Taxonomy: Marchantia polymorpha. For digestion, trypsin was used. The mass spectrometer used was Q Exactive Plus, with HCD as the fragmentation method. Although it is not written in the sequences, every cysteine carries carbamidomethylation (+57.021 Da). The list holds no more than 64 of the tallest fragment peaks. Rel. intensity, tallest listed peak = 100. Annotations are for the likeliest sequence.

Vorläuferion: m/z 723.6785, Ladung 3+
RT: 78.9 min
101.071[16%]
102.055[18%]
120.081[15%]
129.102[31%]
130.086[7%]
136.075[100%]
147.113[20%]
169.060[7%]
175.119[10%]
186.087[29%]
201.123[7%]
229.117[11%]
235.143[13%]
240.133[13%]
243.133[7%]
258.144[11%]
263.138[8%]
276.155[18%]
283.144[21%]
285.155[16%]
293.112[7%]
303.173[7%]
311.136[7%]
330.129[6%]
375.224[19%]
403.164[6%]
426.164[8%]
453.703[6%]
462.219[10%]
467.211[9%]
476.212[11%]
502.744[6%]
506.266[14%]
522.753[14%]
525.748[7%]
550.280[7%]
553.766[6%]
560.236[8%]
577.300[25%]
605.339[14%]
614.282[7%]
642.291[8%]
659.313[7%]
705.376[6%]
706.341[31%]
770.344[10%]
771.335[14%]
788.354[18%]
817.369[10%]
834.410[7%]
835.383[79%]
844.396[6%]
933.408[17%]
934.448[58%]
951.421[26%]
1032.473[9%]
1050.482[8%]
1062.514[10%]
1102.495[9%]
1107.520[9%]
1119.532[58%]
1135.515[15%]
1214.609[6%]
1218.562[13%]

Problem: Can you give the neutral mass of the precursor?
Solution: 2168.014 Da, which is the difference m/z − 1.00728 multiplied by 3.

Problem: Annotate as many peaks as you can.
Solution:
136.08	Imm-Y
835.38	y7
1119.53	y10
934.45	y8
706.34	y6
129.10	y1-H2O
186.09	internal GQ
951.42	b7
577.30	y5
147.11	y1
375.22	y3
788.35	b6
102.06	Imm-E
276.16	y2
933.41	b7-H2O
101.07	a1
285.16	internal VGQ
120.08	b2-H2O(2+)
506.27	y4
522.75	y9-H2O(2+)
771.34	b6-NH3
240.13	b2-NH3
235.14	internal YV-CO
476.21	b7(2+)
229.12	internal VE
258.14	y2-H2O
1062.51	y9
817.37	y7-H2O
770.34	b6-H2O
1107.52	b9
1102.50	y10-NH3
467.21	b7-H2O(2+)
1032.47	b8-H2O
1050.48	b8
642.29	b5-NH3
263.14	internal YV
659.31	b5
243.13	internal LE
525.75	b8(2+)
130.09	y1-NH3
293.11	internal EY
201.12	internal VE-CO
330.13	internal EEA
403.16	internal ECL

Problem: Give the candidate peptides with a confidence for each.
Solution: QKECLEYVGQVEEAMVEK (99%)

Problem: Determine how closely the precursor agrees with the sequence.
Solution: The theoretical m/z is 723.6783, which gives an error of +0.3 ppm.

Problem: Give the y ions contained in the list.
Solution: y1, y2, y3, y4, y5, y6, y7, y8, y9 and y10.

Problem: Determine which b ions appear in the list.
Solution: b5, b6, b7, b8 and b9.